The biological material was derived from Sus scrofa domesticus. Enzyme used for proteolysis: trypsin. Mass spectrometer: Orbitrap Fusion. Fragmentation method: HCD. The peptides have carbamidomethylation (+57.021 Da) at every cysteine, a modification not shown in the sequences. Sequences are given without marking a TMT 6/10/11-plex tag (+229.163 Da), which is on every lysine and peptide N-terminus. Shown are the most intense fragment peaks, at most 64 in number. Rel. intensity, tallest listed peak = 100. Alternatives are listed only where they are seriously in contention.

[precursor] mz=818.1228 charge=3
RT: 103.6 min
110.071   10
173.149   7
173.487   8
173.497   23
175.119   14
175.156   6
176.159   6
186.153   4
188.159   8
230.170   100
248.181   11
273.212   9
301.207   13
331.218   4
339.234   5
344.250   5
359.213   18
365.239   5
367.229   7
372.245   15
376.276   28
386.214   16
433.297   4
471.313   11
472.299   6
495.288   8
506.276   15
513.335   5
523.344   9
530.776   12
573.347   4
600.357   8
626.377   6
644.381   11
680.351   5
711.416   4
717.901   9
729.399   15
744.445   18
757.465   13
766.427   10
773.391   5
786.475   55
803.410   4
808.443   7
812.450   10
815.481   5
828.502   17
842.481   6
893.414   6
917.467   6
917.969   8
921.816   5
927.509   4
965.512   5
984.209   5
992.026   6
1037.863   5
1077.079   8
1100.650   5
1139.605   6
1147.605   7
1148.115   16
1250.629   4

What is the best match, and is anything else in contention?
AAVEQ[Deamidated]LTEEQKNEFK, firm, 99%

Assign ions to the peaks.
230.170 = cleaved tag, 273.212 = a1, 301.207 = b1, 344.250 = a2, 372.245 = b2, 376.276 = y1, 471.313 = b3, 523.344 = y2, 600.357 = b4, 626.377 = y6^2, 729.399 = b5, 766.427 = y4, 812.450 = parent-NH3^3, 842.481 = b6, 965.512 = b13^2

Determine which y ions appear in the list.
y1, y2, y4 and y6.

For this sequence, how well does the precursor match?
We calculate m/z 818.1228, so the error is 0.0 ppm.

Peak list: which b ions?
b1, b2, b3, b4, b5, b6 and b13.

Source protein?
Troponin C, slow skeletal and cardiac muscles (TNNC1, P63317), residues 7 to 21.